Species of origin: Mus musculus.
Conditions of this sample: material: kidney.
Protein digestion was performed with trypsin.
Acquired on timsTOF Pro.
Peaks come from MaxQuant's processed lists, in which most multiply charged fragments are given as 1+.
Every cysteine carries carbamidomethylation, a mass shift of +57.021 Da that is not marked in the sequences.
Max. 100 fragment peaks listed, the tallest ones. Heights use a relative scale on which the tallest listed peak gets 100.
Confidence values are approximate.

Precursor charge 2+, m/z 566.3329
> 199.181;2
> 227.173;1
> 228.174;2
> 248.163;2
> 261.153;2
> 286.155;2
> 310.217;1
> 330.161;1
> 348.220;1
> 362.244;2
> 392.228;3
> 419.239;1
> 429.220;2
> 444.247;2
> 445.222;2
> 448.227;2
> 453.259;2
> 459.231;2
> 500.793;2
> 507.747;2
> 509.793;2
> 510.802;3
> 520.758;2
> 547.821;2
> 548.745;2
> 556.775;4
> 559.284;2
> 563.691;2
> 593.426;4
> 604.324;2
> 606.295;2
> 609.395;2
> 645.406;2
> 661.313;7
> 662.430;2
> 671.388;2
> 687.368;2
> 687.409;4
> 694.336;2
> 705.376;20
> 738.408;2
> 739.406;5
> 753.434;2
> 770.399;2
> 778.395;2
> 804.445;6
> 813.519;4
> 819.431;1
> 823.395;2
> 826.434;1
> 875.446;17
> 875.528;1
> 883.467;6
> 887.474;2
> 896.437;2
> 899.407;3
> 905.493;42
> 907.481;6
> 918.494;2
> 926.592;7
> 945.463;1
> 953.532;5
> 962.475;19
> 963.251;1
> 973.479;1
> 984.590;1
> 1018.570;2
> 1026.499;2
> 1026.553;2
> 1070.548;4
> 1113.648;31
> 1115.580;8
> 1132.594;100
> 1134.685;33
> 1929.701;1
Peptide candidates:
1. LLTVTK(+86.04)ENK (0.65)
2. LLTVTKENK(+86.04) (0.20)
The site of the modification is ambiguous.
From protein: Golgb1 protein (Golgb1, B2RWW2); Protein positions: 2700-2708; Taxon: Mus musculus
Peak assignments under the best match:
- 905.493: y7
- 705.376: y5
- 804.445: y6
- 887.474: y7-H2O
- 1018.570: y8
- 687.368: y5-H2O
- 444.247: y7-H2O^2
- 453.259: y7^2
- 199.181: a2
- 604.324: y4
- 509.793: y8^2
- 500.793: y8-H2O^2
- 261.153: y2
- 310.217: b3-H2O
- 227.173: b2